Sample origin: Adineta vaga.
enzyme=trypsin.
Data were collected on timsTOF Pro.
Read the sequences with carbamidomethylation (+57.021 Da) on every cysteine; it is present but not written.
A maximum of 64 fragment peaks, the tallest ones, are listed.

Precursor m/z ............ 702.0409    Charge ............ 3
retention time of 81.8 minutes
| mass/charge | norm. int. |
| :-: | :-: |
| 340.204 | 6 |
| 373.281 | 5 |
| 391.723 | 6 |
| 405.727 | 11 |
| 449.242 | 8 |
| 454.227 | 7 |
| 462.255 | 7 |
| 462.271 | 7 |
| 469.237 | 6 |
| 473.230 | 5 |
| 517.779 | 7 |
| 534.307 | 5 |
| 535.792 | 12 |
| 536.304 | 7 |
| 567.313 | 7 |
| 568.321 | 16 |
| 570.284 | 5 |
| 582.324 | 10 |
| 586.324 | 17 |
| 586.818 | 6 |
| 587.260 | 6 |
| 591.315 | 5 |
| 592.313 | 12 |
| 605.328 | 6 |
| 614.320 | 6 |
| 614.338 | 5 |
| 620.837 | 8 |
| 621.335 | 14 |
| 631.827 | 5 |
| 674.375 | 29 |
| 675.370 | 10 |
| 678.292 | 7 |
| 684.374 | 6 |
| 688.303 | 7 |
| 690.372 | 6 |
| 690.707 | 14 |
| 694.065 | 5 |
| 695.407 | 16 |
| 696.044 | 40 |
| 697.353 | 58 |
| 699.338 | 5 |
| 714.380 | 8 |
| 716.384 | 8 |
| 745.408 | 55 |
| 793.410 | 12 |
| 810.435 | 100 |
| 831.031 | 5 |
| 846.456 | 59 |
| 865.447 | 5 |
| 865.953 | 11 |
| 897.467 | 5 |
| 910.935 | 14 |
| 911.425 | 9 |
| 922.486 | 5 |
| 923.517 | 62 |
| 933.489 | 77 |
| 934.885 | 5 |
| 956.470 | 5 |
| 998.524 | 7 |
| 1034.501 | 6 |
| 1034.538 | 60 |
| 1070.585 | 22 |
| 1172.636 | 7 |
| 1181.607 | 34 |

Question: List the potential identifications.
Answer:
  DLKPENLLFTSTADDAILK (confidence 99%)

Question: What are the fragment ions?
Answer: 373.281 [y3 +ILK] | 674.375 [y6 +DDA] | 745.408 [y7 +A] | 846.456 [y8 +T] | 933.489 [y9 +S] | 1034.538 [y10 +T] | 517.779 [y10 2+] | 1181.607 [y11 +F] | 591.315 [y11 2+] | 697.353 [b6] | 810.435 [b7 +L] | 405.727 [b7 2+] | 923.517 [b8 +L] | 462.271 [b8 2+] | 1070.585 [b9 +F] | 535.792 [b9 2+] | 586.324 [b10 2+ +T] | 865.447 [y16-H2O 2+] | 865.953 [y16-NH3 2+] | 793.410 [b7-NH3] | 620.837 [b11-H2O 2+] | 621.335 [b11-NH3 2+] | 696.044 [p-H2O 3+] | 449.242 [int LFTS] | 454.227 [int PENL] | 567.313 [int PENLL] | 714.380 [int PENLLF]

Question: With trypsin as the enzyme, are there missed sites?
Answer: The peptide contains none.

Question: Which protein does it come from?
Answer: non-specific serine/threonine protein kinase (EDS130_LOCUS26398, A0A814XUV4, Adineta ricciae), residues 197 to 215 (shared; other genes: 1).

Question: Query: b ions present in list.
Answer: b6, b7, b8, b9 and b10.